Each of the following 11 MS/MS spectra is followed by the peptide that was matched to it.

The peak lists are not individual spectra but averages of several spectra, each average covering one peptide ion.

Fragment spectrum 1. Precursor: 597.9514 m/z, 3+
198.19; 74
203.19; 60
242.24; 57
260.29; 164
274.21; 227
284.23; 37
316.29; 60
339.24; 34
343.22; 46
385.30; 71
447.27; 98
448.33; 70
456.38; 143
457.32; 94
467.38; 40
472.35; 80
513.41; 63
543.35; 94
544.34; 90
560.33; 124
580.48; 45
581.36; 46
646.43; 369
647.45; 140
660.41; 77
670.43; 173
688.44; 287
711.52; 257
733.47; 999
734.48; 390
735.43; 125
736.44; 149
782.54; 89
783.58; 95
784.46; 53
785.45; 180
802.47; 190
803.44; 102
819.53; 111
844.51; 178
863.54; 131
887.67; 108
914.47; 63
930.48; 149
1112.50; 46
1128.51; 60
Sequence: KWDEENQESISDALK
Certainty: probable
Marked peaks:
y2-H2O 242.24
y2 260.29
y6 646.43
y6 M+1 647.45
a5 660.41
b5-H2O 670.43
b5 688.44
y7 733.47
y7 M+1 734.48
b6-NH3 785.45
b6 802.47
b6 M+1 803.44
y8-H2O 844.51
b7 930.48
b9-H2O 1128.51

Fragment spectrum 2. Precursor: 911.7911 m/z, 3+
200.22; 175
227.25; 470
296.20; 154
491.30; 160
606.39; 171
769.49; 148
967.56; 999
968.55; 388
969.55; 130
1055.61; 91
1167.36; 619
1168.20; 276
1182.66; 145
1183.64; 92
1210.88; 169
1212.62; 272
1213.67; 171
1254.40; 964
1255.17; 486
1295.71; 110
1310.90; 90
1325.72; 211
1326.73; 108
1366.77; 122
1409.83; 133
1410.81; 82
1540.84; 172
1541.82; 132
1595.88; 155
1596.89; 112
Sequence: IISSPLTMASHGNVLNMPTYESVSGK
Certainty: probable
Marked peaks:
b2 227.25
b3-H2O 296.20
y6 606.39
y7 769.49
y9 967.56
y9 M+1 968.55
b20-H2O(2+) 1055.61
y22(2+) 1167.36
y23(2+) 1210.88
y11 1212.62
y11 M+1 1213.67
y24(2+) 1254.40
y25(2+) 1310.90
y12 1325.72
y12 M+1 1326.73
y15 1595.88
y15 M+1 1596.89

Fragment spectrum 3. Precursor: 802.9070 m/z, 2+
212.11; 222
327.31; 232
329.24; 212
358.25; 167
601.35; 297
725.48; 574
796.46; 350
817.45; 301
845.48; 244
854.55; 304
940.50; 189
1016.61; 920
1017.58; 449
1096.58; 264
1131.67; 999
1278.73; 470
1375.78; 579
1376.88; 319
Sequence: GATPFDYGAGHITLGK
Certainty: probable
Marked peaks:
b3-H2O 212.11
b4 327.31
y7 725.48
y8 796.46
y10 1016.61
y10 M+1 1017.58
y11 1131.67
y12 1278.73
y13 1375.78
y13 M+1 1376.88

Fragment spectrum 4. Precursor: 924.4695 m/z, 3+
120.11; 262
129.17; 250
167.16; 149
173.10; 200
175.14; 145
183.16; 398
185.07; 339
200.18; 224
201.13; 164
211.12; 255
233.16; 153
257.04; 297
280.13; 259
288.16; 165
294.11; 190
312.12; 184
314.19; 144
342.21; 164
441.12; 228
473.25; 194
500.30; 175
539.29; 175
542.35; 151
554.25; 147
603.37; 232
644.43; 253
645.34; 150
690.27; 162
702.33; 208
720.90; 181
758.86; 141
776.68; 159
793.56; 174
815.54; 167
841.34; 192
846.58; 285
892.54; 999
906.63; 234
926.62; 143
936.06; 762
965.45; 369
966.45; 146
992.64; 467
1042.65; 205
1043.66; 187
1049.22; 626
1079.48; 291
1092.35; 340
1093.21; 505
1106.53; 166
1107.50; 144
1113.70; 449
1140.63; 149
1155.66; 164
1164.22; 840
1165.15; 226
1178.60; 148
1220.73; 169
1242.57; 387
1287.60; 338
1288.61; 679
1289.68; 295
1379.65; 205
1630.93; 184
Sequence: FSPLTELLSPGLHHYNPFFTPSGGR
Certainty: secure
Marked peaks:
imm. F 120.11
y1 175.14
b3-H2O 314.19
y5 473.25
y12(2+) 690.27
y13(2+) 758.86
y21(3+) 776.68
y14(2+) 815.54
y16(2+) 892.54
y17(2+) 936.06
y9 965.45
y9 M+1 966.45
y18(2+) 992.64
y19(2+) 1049.22
y10 1079.48
y20(2+) 1113.70
y21(2+) 1164.22
y22(2+) 1220.73
y11 1242.57
y12 1379.65

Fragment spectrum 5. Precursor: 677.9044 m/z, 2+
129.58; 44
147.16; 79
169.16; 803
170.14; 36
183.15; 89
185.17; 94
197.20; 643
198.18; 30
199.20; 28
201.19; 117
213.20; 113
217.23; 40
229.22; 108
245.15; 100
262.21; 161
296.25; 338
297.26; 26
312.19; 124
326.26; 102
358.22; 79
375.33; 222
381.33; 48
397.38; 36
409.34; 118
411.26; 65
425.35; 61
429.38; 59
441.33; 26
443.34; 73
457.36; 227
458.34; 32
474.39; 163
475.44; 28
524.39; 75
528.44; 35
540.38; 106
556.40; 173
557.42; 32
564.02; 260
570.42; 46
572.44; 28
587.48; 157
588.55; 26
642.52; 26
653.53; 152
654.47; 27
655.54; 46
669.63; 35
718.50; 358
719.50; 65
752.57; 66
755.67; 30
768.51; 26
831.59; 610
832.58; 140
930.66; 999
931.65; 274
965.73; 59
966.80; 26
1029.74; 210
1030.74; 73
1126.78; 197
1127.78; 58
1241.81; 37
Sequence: IDPVVIMLVIDK
Certainty: secure
Marked peaks:
y1 147.16
a2 201.19
b2 229.22
y2-NH3 245.15
y2 262.21
b3 326.26
y3-NH3 358.22
y3 375.33
a4 397.38
b4 425.35
y4-NH3 457.36
y4-NH3 M+1 458.34
y4 474.39
y4 M+1 475.44
b5 524.39
y10(2+) 564.02
y5-NH3 570.42
y5 587.48
y5 M+1 588.55
y6 718.50
y6 M+1 719.50
b7 768.51
y7 831.59
y7 M+1 832.58
y8 930.66
y8 M+1 931.65
y9 1029.74
y9 M+1 1030.74
y10 1126.78
y10 M+1 1127.78
y11 1241.81

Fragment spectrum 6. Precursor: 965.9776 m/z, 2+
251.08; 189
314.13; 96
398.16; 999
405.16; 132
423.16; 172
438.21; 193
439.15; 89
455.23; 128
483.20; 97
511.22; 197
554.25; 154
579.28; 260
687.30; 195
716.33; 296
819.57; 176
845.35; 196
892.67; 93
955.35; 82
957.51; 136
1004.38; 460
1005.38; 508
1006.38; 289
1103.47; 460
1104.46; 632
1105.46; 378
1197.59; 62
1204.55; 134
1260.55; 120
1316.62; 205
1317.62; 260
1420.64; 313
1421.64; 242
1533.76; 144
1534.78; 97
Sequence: FLHIC(+57.02)SNETIHGVEFK
Certainty: secure
Marked peaks:
b3 398.16
y3-H2O 405.16
y3 423.16
a4 483.20
b4 511.22
y5 579.28
y6 716.33
b14(2+) 819.57
y15(2+) 892.67
b10-H2O 1197.59
y11 1260.55
y12 1420.64
y12 M+1 1421.64
y13 1533.76
y13 M+1 1534.78

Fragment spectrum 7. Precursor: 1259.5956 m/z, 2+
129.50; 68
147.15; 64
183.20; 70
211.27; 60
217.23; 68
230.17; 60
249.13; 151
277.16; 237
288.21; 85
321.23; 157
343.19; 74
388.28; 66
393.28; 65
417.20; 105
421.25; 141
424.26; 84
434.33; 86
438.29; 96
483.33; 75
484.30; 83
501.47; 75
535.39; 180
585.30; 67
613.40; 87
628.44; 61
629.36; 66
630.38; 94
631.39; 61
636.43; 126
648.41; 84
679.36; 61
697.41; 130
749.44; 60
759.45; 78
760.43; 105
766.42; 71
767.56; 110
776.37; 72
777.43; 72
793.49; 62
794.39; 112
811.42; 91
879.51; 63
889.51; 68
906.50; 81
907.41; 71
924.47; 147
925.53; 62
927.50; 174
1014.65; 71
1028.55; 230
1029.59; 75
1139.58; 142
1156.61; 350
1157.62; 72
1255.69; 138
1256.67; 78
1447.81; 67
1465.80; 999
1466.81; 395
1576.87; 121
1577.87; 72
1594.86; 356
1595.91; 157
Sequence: FEFSADNIEPLVQTC(+57.02)MTTLSSK
Certainty: secure
Marked peaks:
y1 147.15
y2-NH3 217.23
a2 249.13
b2 277.16
y3 321.23
b3 424.26
y4 434.33
a4 483.33
y5 535.39
y11(2+) 628.44
y6 636.43
b6-H2O 679.36
b6 697.41
y7-H2O 749.44
y7 767.56
b7-H2O 793.49
b7-NH3 794.39
b7 811.42
b8-H2O 906.50
b8 924.47
b8 M+1 925.53
y8 927.50
y9 1028.55
y9 M+1 1029.59
y10-NH3 1139.58
y10 1156.61
y10 M+1 1157.62
y11 1255.69
y11 M+1 1256.67
y13-H2O 1447.81
y13 1465.80
y13 M+1 1466.81
y14-H2O 1576.87
y14 1594.86
y14 M+1 1595.91

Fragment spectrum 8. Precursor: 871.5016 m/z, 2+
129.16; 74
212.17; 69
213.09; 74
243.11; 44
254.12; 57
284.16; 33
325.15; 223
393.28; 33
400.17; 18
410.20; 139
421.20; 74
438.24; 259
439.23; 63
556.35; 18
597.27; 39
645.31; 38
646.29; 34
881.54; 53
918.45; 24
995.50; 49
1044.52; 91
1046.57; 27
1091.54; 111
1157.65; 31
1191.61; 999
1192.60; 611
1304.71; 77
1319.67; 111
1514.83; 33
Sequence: INPLIPVDAVIDHAVR
Certainty: probable
Marked peaks:
b3 325.15
a4 410.20
b4-NH3 421.20
b4 438.24
b4 M+1 439.23
y5 597.27
y9 995.50
y11 1191.61
y11 M+1 1192.60
y12 1304.71
y14 1514.83

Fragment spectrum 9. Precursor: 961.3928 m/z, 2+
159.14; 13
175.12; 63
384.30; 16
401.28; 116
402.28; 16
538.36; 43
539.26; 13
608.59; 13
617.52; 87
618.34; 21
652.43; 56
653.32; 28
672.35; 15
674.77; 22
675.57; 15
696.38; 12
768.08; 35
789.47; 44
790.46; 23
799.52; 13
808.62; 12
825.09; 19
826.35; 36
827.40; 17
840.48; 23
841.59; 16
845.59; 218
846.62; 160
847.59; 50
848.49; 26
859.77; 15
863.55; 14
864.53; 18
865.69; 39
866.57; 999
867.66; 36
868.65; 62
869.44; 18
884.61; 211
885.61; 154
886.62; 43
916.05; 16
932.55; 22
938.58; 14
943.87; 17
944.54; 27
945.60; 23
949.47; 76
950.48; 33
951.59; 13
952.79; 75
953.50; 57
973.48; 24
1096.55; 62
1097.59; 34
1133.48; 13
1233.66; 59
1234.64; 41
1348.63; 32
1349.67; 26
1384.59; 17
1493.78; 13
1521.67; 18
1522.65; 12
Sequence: GESNWDHFC(+57.02)HNHPER
Certainty: secure
Source protein: 4-hydroxy-7-methoxy-3-oxo-3,4-dihydro-2H-1,4-benzoxazin-2-yl glucoside beta-D-glucosidase 1, chloroplastic (GLU1, P49235)
Location: 103-117
Protein's organism: Zea mays
Marked peaks:
y1 175.12
y3 401.28
y3 M+1 402.28
y4 538.36
y4 M+1 539.26
y9(2+) 617.52
y5 652.43
y5 M+1 653.32
y10(2+) 674.77
y11(2+) 768.08
y6 789.47
y6 M+1 790.46
b7 826.35
b7 M+1 827.40
y13(2+) 868.65
y7-NH3 932.55
y7 949.47
y7 M+1 950.48
b8 973.48
y8 1096.55
y8 M+1 1097.59
b9 1133.48
y9 1233.66
y9 M+1 1234.64
y10 1348.63
y10 M+1 1349.67
b11 1384.59
b12 1521.67
b12 M+1 1522.65

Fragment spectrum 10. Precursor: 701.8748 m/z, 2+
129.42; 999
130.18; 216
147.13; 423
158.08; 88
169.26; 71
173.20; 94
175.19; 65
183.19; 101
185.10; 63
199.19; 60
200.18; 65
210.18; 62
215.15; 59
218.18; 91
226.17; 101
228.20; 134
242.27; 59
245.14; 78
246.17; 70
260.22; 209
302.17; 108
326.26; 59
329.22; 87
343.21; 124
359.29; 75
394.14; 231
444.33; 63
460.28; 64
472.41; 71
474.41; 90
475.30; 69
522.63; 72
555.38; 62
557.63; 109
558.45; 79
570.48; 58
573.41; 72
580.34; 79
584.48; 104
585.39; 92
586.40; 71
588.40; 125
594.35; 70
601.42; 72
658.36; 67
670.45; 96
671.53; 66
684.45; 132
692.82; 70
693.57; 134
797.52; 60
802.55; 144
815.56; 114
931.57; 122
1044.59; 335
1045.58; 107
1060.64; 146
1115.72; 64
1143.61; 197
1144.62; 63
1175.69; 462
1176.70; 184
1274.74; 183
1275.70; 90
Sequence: KVDEETLNDVIK
Certainty: secure
Marked peaks:
y1 147.13
a2 200.18
b2-H2O 210.18
b2 228.20
y2-H2O 242.27
y2 260.22
b3-NH3 326.26
b3 343.21
y3 359.29
a4 444.33
b4 472.41
y4 474.41
y5-H2O 570.48
a5 573.41
y5 588.40
b5 601.42
y6-NH3 or b6-H2O 684.45
b7-H2O 797.52
y7 802.55
b7 815.56
y8 931.57
b9 1044.59
b9 M+1 1045.58
y9 1060.64
b10 1143.61
b10 M+1 1144.62
y10 1175.69
y10 M+1 1176.70
y11 1274.74
y11 M+1 1275.70

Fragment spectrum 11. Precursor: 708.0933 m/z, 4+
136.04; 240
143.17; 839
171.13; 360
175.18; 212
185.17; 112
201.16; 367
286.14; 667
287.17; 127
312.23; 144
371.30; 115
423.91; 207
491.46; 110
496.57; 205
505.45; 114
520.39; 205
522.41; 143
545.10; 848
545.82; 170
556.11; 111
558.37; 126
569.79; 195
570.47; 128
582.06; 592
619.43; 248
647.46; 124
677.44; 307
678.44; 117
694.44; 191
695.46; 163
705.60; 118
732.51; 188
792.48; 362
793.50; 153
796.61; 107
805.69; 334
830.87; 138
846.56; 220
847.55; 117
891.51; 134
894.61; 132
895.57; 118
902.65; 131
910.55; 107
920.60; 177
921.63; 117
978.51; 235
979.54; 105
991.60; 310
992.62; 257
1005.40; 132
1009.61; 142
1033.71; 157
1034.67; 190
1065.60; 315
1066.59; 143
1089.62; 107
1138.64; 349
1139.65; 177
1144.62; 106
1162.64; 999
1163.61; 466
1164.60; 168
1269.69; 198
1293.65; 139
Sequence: GIDIPDVAHVINYEMPSSVDTYTHR
Certainty: secure
Marked peaks:
imm. Y 136.04
a2 143.17
b2 171.13
y1 175.18
b3 286.14
y2 312.23
a4 371.30
y4-H2O 558.37
y10(2+) 582.06
y11(2+) 647.46
y5 677.44
y5 M+1 678.44
y6 792.48
y7 891.51
y8 978.51
y8 M+1 979.54
y9 1065.60
y9 M+1 1066.59
y10-H2O 1144.62
y10 1162.64
y10 M+1 1163.61
y11 1293.65

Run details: Source organism: Zea mays. Fragment ions were generated by HCD. MS2 resolution: low (0.5 m/z tolerance).